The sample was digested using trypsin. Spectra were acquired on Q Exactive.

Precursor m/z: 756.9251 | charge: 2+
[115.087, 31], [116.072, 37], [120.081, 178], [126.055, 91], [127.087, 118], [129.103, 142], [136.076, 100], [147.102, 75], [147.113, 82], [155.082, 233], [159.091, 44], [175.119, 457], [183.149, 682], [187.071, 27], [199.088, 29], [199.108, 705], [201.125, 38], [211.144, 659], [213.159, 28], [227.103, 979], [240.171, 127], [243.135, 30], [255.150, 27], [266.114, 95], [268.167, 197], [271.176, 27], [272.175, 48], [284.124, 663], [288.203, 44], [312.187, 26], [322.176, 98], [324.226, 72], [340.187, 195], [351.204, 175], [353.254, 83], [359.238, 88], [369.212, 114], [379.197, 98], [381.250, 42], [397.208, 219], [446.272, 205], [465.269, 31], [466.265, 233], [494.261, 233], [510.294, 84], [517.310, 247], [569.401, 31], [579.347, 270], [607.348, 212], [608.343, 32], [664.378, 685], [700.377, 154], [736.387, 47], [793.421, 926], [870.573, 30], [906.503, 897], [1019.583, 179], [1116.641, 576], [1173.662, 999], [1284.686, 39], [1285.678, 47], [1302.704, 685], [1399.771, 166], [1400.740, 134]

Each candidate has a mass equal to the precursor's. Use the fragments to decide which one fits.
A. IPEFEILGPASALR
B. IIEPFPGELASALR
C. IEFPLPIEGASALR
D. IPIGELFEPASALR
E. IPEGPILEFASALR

IPEGPILEFASALR, choice E. Tally of matched b and y ions: 11 for A, 7 for B, 8 for C, 12 for D and 19 for E.

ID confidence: 99%
Annotation: 120.081 (Imm-F) | 127.087 (int GP-CO) | 155.082 (int GP) | 175.119 (y1) | 183.149 (a2) | 187.071 (int EG) | 199.108 (int PE-CO) | 211.144 (b2) | 227.103 (int PE) | 243.135 (int LE) | 266.114 (int PEG-H2O) | 268.167 (int GPI) | 271.176 (y2-NH3) | 284.124 (int PEG) | 288.203 (y2) | 322.176 (b3-H2O) | 324.226 (int PIL) | 340.187 (b3) | 359.238 (y3) | 369.212 (a4) | 379.197 (b4-H2O) | 381.250 (int GPIL) | 397.208 (b4) | 446.272 (y4) | 466.265 (a5) | 494.261 (b5) | 510.294 (y9 2+) | 517.310 (y5) | 579.347 (a6) | 607.348 (b6) | 664.378 (y6) | 700.377 (y13 2+) | 793.421 (y7) | 906.503 (y8) | 1019.583 (y9) | 1116.641 (y10) | 1173.662 (y11) | 1284.686 (y12-H2O) | 1285.678 (y12-NH3) | 1302.704 (y12)